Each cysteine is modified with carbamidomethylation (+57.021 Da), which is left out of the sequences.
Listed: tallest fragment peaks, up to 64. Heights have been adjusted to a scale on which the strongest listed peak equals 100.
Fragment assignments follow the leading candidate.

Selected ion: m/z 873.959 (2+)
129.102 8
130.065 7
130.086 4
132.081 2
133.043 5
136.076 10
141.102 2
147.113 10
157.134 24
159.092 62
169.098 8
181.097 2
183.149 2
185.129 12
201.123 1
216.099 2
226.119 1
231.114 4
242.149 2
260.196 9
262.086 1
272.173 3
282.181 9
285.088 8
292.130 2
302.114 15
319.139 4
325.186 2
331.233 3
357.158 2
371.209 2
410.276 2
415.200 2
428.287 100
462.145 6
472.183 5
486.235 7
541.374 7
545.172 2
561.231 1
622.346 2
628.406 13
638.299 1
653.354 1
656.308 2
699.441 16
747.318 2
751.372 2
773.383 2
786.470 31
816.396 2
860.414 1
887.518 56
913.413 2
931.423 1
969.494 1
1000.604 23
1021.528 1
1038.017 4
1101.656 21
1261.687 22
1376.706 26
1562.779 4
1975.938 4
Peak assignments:
- 147.113: y1 +K
- 260.196: y2 +I
- 331.233: y3 +A
- 428.287: y4 +P
- 541.374: y5 +L
- 628.406: y6 +S
- 699.441: y7 +A
- 786.470: y8 +S
- 887.518: y9 +T
- 1000.604: y10 +L
- 1101.656: y11 +T
- 1261.687: y12 +C
- 1376.706: y13 +D
- 1562.779: y14 +W
- 185.129: b2 +AI
- 371.209: b3 +W
- 486.235: b4 +D
- 747.318: b6 +CT
- 129.102: y1-H2O
- 130.086: y1-NH3
- 410.276: y4-H2O
- 622.346: y12-H2O 2+
- 773.383: y14-NH3 2+
- 157.134: a2
- 141.102: int PA-CO
- 169.098: int PA
- 201.123: int SL
- 262.086: int CT
- 282.181: int LPA
- 302.114: int WD
- 415.200: int IWD
- 462.145: int WDC
- 133.043: imm C(cam)
- 159.092: imm W
Ranked matches:
1. AIWDCTLTSASLPAIK (very strong, 99%)
Modifications: only the fixed ones
Calculated mass: 1745.9022 Da
Explained intensity: 86%
Cleavages seen: 14 of 15
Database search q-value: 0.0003

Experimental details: This one is from Nematostella vectensis. Digest: trypsin. The peptides were measured on Q Exactive. These are deconvoluted peaks, so an ion of higher charge, the precursor included, can appear at its 1+ m/z.